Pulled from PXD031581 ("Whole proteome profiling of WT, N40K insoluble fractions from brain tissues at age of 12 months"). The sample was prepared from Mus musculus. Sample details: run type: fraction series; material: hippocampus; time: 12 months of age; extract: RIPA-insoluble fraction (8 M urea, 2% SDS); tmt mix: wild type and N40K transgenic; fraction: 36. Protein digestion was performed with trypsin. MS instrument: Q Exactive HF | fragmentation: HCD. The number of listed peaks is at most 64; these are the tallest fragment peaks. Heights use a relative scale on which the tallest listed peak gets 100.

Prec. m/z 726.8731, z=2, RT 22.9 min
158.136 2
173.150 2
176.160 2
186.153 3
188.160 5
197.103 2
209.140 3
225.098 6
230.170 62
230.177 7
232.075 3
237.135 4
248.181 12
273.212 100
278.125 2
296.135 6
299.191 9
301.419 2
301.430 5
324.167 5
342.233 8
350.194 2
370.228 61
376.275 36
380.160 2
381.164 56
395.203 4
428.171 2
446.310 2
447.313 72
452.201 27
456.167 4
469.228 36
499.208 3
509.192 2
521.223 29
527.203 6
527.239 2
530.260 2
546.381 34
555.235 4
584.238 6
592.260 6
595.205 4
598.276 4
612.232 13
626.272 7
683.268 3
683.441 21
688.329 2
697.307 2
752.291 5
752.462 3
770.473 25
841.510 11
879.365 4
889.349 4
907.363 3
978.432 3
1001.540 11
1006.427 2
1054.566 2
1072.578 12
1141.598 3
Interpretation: (tmt)-C(triox)AC(cam)ASHVAK(tmt)
Confidence in the match: 90%
Modified residues: a TMT 6/10/11-plex tag on the N-terminus, trioxidation on C1, carbamidomethylation on C3 and a TMT 6/10/11-plex tag on K9
Formula: C53[13C]8H103N15[15N]2O19S2
Matched intensity: 57%
Bonds covered: 8 of 8
Protein match: Drebrin (Dbn1, Q9QXS6)
Organism: Mus musculus
Labelled peaks: 197.103: int SH-CO | 209.140: int HV-CO | 225.098: int SH | 230.170: intact tag | 232.075: int AC(cam) | 237.135: int HV | 278.125: int ASH-H2O | 296.135: int ASH | 324.167: int SHV | 376.275: y1 | 381.164: b1 | 395.203: int ASHV | 447.313: y2 | 452.201: b2 | 456.167: int C(cam)ASH | 546.381: y3 | 584.238: a3 | 612.232: b3 | 683.268: b4 | 683.441: y4 | 752.291: b5-H2O | 752.462: y5-H2O | 770.473: y5 | 841.510: y6 | 879.365: a6 | 889.349: b6-H2O | 907.363: b6 | 978.432: a7 | 1001.540: y7 | 1006.427: b7 | 1054.566: y8-H2O | 1072.578: y8